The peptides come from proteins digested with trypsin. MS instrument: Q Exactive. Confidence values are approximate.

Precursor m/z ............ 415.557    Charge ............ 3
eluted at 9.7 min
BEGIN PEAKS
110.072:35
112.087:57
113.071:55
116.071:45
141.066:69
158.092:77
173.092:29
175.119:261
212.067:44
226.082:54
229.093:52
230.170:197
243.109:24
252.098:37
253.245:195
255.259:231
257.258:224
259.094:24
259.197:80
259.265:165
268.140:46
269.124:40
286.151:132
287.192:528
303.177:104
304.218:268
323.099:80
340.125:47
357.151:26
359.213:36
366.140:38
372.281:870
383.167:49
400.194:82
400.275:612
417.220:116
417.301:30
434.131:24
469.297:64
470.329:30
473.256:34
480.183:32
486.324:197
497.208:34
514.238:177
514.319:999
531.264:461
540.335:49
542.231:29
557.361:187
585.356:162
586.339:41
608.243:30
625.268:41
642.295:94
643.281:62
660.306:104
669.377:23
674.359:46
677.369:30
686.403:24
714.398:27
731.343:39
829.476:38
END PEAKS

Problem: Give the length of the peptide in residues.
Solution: It has 9 residues.

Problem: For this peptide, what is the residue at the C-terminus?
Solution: Arginine [R].

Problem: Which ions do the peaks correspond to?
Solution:
112.087: imm(R-17)
158.092: y1-17
175.119: y1
229.093: int(NN)
230.170: intact tag
243.109: int(NQ)
259.197: a1
286.151: y2-17
287.192: b1
303.177: y2
357.151: int(NNQ)
372.281: a2
400.194: y3-17
400.275: b2
417.220: y3
486.324: a3
514.238: y4-17
514.319: b3
531.264: y4
557.361: a4
585.356: b4
642.295: y5-18
643.281: y5-17
660.306: y5
686.403: a5
714.398: b5
731.343: y6

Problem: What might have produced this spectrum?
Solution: [TMT6plex]-GINAENNQR 0.99

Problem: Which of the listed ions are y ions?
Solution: y1, y2, y3, y4, y5 and y6.